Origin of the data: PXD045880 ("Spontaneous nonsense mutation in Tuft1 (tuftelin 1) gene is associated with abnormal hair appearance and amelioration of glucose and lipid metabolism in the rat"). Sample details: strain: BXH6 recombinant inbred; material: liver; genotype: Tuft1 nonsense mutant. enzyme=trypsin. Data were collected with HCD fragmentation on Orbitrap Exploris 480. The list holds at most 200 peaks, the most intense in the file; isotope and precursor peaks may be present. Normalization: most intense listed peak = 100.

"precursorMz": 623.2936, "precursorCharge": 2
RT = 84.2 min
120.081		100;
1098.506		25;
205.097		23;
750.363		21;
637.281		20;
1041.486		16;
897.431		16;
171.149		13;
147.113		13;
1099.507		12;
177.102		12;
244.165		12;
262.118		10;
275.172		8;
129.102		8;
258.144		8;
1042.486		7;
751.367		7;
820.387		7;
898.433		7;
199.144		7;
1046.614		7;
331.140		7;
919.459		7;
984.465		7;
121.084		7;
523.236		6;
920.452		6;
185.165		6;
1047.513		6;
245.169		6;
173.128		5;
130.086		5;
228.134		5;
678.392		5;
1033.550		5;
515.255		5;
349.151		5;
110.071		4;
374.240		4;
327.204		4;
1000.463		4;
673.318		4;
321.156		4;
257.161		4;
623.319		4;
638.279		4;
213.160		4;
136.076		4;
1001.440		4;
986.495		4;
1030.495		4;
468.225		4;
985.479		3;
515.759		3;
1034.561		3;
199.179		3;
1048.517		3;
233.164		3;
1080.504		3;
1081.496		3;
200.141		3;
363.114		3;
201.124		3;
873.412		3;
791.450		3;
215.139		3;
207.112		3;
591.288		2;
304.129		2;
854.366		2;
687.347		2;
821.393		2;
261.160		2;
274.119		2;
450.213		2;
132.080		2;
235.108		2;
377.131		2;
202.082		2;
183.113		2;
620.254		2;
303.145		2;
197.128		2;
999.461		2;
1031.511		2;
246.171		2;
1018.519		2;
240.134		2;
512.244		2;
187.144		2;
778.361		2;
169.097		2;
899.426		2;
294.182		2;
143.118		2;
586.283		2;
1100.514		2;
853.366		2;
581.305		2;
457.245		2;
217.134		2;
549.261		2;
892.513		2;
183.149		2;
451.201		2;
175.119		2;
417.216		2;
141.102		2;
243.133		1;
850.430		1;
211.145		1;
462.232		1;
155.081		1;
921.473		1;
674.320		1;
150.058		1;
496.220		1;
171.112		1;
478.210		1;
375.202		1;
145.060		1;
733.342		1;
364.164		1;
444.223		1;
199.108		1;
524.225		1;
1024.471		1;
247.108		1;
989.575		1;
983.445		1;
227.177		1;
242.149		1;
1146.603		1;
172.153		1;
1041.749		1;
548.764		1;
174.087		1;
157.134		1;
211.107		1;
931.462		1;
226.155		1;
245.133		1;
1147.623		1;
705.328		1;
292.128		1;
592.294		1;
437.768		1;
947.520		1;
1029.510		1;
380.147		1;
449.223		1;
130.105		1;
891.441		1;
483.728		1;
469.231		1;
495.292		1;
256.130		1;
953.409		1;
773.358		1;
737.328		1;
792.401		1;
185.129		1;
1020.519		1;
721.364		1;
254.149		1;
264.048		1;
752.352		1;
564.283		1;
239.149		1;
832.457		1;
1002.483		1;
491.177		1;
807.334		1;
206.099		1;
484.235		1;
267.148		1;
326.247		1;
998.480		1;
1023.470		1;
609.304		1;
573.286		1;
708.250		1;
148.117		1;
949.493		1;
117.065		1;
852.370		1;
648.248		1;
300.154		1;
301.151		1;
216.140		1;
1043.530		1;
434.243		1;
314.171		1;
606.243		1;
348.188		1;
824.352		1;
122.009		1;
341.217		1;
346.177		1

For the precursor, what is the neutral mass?
Computed: 1244.573 Da. Method: (m/z − 1.00728) × 2.

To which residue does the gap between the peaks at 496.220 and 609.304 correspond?
With a residue mass of 113.084, leucine or isoleucine (L/I) matches the gap of 113.084.

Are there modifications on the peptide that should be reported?
Modified: yes (methylthio (MMTS) blocking on C8).

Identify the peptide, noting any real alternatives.
FGGSFLNC[+45.9877]VQK (prob. 0.99)

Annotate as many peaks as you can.
117.065 internal-GS-CO | 120.081 immonium F | 121.084 immonium F 13C | 129.102 y1-H2O+ | 130.086 y1-NH3+ | 130.105 y1-H2O+ 13C | 145.060 internal-GS | 147.113 y1+ | 148.117 y1+ 13C | 177.102 a2+ | 200.141 internal-LN-CO | 202.082 internal-GGS | 205.097 b2+ | 206.099 b2+ 13C | 207.112 internal-SF-CO | 228.134 internal-LN | 233.164 internal-FL-CO | 235.108 internal-SF | 257.161 y2-H2O+ | 258.144 y2-NH3+ | 261.160 internal-FL | 262.118 b3+ | 264.048 internal-NC[+45.9877] | 274.119 internal-GSF-H2O | 275.172 y2+ | 292.128 internal-GSF | 321.156 a4+ | 331.140 b4-H2O+ | 349.151 b4+ | 363.114 internal-NC[+45.9877]V | 374.240 y3+ | 375.202 internal-FLN | 377.131 internal-LNC[+45.9877] | 449.223 y7++ | 462.232 internal-SFLN | 468.225 a5+ | 469.231 a5+ 13C | 478.210 b5-H2O+ | 483.728 y8-H2O++ | 491.177 internal-NC[+45.9877]VQ | 496.220 b5+ | 512.244 y9-H2O++ | 523.236 y4+ | 581.305 a6+ | 591.288 b6-H2O+ | 592.294 b6-H2O+ 13C | 609.304 b6+ | 620.254 y5-NH3+ | 637.281 y5+ | 638.279 y5+ 13C | 705.328 b7-H2O+ | 733.342 y6-NH3+ | 750.363 y6+ | 751.367 y6+ 13C | 897.431 y7+ | 898.433 y7+ 13C | 953.409 b9-H2O+ | 984.465 y8+ | 1023.470 y9-H2O+ | 1041.486 y9+ | 1042.486 y9+ 13C | 1080.504 y10-H2O+ | 1098.506 y10+ | 1099.507 y10+ 13C | 1100.514 y10+ 13C2

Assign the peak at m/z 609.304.
The peak at m/z 609.304 is b6+: the first 6 residues (FGGSFL), charge 1+.